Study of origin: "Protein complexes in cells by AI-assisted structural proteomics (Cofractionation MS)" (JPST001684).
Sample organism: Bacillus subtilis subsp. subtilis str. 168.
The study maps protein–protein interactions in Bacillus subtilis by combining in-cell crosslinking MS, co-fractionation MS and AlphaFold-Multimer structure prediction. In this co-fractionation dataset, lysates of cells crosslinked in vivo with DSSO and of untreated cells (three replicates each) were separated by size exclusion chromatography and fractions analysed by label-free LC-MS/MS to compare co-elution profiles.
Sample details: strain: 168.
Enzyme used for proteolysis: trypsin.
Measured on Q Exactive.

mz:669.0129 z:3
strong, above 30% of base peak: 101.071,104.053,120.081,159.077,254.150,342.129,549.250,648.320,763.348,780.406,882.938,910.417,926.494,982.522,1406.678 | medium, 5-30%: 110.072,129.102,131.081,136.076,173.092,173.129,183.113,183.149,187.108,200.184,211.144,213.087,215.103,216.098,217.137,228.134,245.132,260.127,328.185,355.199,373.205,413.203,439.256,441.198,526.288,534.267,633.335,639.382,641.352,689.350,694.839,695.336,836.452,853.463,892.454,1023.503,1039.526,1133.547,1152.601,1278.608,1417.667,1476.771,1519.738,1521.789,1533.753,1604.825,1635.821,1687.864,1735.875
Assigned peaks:
549.250: y5
648.320: y6 +V
763.348: y7 +D
910.417: y8 +F
1023.503: y9 +I
211.144: b2 +PL
439.256: b4 +LD
526.288: b5 +S
982.522: b9
129.102: y1-H2O
173.092: y3-H2O++
1133.547: y10-H2O
836.452: b8-H2O
183.149: a2
101.071: immonium Q
120.081: immonium F
Best hit: PLLDSLSQQIFDVGEESK
Match probability: 90%
Chemical formula: C88H141N21O32 | Protein match: Uncharacterized oxidoreductase YfjR (yfjR, O34969) | Protein positions: 148-165 | Organism: Bacillus subtilis